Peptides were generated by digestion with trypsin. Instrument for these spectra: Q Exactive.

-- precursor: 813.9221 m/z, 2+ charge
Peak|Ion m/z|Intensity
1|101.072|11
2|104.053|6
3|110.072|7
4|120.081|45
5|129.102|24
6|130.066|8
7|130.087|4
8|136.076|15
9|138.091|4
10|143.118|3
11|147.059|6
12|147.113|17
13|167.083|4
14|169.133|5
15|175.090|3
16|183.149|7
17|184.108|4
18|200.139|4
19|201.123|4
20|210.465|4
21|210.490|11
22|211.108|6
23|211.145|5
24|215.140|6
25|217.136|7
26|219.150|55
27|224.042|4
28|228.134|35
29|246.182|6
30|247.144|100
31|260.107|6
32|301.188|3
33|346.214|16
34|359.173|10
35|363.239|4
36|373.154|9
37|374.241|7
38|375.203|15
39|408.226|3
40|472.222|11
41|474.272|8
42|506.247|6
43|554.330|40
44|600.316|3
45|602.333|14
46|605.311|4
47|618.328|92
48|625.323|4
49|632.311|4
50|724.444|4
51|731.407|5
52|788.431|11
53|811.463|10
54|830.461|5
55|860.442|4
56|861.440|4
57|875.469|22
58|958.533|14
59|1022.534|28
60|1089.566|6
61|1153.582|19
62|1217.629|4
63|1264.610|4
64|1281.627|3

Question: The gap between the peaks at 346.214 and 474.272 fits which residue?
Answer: With a residue mass of 128.059, glutamine (Q) matches the gap of 128.058.

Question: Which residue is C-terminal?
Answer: Lysine, K.

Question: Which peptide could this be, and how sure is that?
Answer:
* VFVQMFSGIPM(+15.99)QVK - secure

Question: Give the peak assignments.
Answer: 101.072 imm Q; 104.053 imm M; 120.081 imm F; 129.102 y1-H2O; 130.087 y1-NH3; 147.113 y1; 183.149 int. IP-CO; 200.139 int. VQ-CO; 211.145 int. IP; 219.150 a2; 228.134 int. VQ; 246.182 y2; 247.144 b2; 260.107 int. QM; 346.214 b3; 359.173 int. VQM; 373.154 int. PM(+15.99)Q; 374.241 y3; 375.203 int. FVQ; 472.222 int. PM(+15.99)QV; 474.272 b4; 506.247 int. FVQM; 554.330 y5-CH4SO; 605.311 b5; 618.328 y5; 632.311 y11-H2O^2+; 731.407 y6; 788.431 y7; 811.463 y8-CH4SO; 875.469 y8; 958.533 y9-CH4SO; 1022.534 y9; 1153.582 y10; 1217.629 y11-CH4SO; 1264.610 y11-NH3; 1281.627 y11

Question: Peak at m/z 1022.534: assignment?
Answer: m/z 1022.534 = y9; the last 9 residues (FSGIPMQVK), charge 1+.